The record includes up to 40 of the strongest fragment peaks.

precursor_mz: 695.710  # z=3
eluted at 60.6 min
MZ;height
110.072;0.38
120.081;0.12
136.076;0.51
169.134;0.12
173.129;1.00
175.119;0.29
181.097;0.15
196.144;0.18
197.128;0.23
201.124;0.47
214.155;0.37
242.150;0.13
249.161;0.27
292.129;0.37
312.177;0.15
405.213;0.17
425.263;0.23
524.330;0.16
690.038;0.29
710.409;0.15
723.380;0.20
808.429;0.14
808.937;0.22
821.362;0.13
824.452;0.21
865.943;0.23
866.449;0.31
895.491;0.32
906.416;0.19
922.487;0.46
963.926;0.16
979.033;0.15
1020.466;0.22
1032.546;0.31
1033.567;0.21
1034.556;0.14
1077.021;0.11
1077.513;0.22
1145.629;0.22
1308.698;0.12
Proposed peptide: QILDGIHYLHANWVLHR - 99%
Calculated mass: 2084.1068 Da | Precursor neutral mass: 2084.108 Da
Fragment matches:
y1+ 175.119
y2+ 312.177
y3+ 425.263
y4+ 524.330
y5+ 710.409
y6+ 824.452
y7+ 895.491
y8+ 1032.546
y9+ 1145.629
y10+ 1308.698
y11++ 723.380
y13++ 808.429
y14++ 865.943
y15++ 922.487
y16++ 979.033
b2+ 242.150
a2+ 214.155
prec-NH3+++ 690.038
Imm-H 110.072
Imm-Y 136.076
y13++ M+1 808.937
y14++ M+1 866.449

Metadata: Sampled organism(s): Homo sapiens. Fragmentation used: HCD.